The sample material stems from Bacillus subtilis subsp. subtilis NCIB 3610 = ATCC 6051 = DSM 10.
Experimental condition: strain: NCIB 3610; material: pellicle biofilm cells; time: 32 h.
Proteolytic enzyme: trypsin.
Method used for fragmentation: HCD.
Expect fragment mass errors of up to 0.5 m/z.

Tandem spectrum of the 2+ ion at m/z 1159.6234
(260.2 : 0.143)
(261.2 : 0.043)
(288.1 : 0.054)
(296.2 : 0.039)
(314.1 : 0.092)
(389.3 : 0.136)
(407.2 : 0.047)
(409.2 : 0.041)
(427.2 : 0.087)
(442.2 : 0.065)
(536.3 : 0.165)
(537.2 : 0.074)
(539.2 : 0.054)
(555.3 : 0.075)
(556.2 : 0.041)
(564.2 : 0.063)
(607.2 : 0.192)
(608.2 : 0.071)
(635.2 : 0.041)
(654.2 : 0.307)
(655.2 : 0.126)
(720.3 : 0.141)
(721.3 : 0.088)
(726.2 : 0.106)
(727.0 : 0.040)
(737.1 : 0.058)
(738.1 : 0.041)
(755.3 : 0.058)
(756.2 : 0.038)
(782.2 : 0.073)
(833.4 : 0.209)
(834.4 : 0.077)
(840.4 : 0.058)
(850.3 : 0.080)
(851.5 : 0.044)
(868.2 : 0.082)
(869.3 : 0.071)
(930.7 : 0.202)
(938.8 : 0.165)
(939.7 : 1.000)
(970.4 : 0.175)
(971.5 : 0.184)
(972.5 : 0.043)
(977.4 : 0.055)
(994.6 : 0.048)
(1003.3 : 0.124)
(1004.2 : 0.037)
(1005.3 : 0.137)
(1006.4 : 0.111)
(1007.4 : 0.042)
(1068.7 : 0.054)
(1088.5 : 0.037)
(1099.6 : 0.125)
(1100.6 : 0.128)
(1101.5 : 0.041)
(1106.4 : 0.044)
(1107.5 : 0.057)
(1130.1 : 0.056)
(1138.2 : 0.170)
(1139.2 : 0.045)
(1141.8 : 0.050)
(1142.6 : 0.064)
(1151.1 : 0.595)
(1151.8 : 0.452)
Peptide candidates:
#1 (pyro)-QAMKPDTIHTLEHLLAFTIR, probability 0.99
Bonds covered: 17 of 19
From protein: S-ribosylhomocysteine lyase (luxS, O34667)
Position in protein: 46-65
Order taken from the database: Q1-A2, I19-R20
Interpreted peaks: y2 = 288.1; y3 = 389.3; y4 = 536.3; y5 = 607.2; y6 = 720.3; y7 = 833.4; y8 = 970.4; y9 = 1099.6; y12^2+ = 726.2; y16^2+ = 938.8; y17^2+ = 1003.3; y18^2+ = 1068.7; b3 = 314.1; b4 = 442.2; b5 = 539.2; b6 = 654.2; b7 = 755.3; b8 = 868.2; b9 = 1005.3; b10 = 1106.4; b3-H2O = 296.2; b7-H2O = 737.1; b8-H2O = 850.3; b10-H2O = 1088.5; a8 = 840.4; a9 = 977.4; y4 isotope = 537.2; y5 isotope = 608.2; b6 isotope = 655.2; y7 isotope = 834.4; b9 isotope = 1006.4